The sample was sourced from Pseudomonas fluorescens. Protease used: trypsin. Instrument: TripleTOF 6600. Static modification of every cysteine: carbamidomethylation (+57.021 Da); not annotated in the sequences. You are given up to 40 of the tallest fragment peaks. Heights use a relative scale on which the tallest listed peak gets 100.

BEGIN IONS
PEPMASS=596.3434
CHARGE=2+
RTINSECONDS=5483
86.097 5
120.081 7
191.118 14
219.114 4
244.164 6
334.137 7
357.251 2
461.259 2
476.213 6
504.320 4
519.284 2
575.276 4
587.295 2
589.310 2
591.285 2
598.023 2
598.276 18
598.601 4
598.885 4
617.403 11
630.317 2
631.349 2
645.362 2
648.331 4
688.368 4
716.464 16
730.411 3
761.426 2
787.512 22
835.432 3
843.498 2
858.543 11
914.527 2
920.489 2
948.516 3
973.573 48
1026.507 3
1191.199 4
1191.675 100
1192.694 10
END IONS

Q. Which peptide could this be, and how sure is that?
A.
* AFDAAVIFLPK 95%

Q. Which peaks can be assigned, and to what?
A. immonium L/I at 86.10, immonium F at 120.08, a2 at 191.12, b2 at 219.11, y2 at 244.16, b3 at 334.14, y3 at 357.25, b5 at 476.21, y4 at 504.32, b6 at 575.28, y5 at 617.40, b7 at 688.37, y6 at 716.46, y7 at 787.51, b8 at 835.43, y8 at 858.54, b9 at 948.52, y9 at 973.57, precursor at 1191.68

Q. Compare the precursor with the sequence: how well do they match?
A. We calculate m/z 596.3422, so the error is +1.9 ppm.

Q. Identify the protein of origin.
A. Ribosomal RNA small subunit methyltransferase C (rsmC, A0A5E6TW15), residues 67 to 77 (other genes whose proteins hold it: 2).

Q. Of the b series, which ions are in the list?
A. b2, b3, b5, b6, b7, b8 and b9.

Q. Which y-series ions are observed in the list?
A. y2, y3, y4, y5, y6, y7, y8 and y9.